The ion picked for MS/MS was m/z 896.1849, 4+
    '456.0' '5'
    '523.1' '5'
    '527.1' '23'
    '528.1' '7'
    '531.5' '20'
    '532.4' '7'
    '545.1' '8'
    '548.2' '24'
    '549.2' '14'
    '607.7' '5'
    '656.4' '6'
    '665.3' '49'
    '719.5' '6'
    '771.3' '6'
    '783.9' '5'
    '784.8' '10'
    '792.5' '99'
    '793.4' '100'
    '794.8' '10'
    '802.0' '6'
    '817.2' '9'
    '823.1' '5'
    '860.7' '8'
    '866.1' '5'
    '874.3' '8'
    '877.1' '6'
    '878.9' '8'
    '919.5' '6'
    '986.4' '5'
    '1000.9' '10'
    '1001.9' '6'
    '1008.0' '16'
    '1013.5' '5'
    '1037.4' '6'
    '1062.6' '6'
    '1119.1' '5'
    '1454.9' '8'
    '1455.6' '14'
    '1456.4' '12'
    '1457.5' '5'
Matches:
* [Acetyl]-AGSDTAPFLSQADDPDDGPVPGTPGLPGSTGNPK[TMTpro] (possible)
Observed mass: 3580.710 Da
Marked peaks: 548.2: y2; 719.5: y4; 665.3: y11++; 792.5: y14++; 545.1: b6; 527.1: b6-H2O; 771.3: b8-H2O; 531.5: y8++ or y2-NH3; 528.1: b6-H2O isotope

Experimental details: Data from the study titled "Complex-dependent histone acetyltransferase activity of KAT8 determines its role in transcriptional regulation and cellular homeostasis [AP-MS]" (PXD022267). Material from Homo sapiens was analysed. Sample details: strain: THP-1; material: cells, anti-FLAG immunoprecipitate; treatment: anti-FLAG pull-down; mixed bait: parental, FLAG-KANSL2, FLAG-KANSL3, FLAG-KAT8. Proteins were proteolysed with trypsin. The spectra come from Orbitrap Fusion Lumos, and fragmentation was by CID. The fragment scans are low resolution (about ±0.5 m/z).